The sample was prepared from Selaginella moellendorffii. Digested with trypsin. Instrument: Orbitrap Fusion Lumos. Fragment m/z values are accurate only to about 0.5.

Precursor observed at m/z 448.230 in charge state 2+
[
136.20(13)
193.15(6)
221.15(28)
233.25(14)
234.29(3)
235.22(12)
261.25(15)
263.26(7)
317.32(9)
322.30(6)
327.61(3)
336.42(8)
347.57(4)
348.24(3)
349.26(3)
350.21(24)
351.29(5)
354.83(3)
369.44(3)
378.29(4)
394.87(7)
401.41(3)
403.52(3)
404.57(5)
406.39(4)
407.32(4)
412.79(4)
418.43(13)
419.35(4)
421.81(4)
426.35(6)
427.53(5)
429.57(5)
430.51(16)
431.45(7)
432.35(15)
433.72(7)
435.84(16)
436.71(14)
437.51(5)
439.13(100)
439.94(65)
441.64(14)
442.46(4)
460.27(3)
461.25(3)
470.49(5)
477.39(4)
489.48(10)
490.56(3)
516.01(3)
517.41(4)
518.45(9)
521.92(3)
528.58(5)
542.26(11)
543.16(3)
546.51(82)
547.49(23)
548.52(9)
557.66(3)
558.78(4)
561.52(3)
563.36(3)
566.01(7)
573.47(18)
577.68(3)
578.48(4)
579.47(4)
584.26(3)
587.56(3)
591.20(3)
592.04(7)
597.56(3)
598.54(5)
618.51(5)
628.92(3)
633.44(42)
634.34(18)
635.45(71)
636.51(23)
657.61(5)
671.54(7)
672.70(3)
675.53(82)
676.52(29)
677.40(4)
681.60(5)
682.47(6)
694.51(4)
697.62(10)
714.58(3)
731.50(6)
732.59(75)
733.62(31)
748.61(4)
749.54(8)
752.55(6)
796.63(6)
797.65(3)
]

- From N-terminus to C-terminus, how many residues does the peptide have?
  9 amino acid residues.

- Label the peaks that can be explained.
  y3 +GLK at 317.32; y4 +T at 418.43; y5 +A at 489.48; y6 +G at 546.51; y7 +E at 675.53; y8 +G at 732.59; b2 +YG at 221.15; b3 +E at 350.21; b4 +G at 407.32; b6 +AT at 579.47; b8 +GL at 749.54; b8-H2O at 731.50; a2 at 193.15; a3 at 322.30; prec-H2O²⁺ at 439.13; b3 iso1 at 351.29; y4 iso1 at 419.35; y5 iso1 at 490.56; y6 iso1 at 547.49; y7 iso1 at 676.52; y8 iso1 at 733.62

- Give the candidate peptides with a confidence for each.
  YGEGATGLK (prob. 0.99)

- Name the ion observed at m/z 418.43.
  You are looking at y4 at m/z 418.43, which corresponds to the last 4 residues (TGLK), charge 1+.

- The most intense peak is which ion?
  The ion prec-H2O²⁺ gives the peak at m/z 439.13; it corresponds to the whole peptide after loss of water.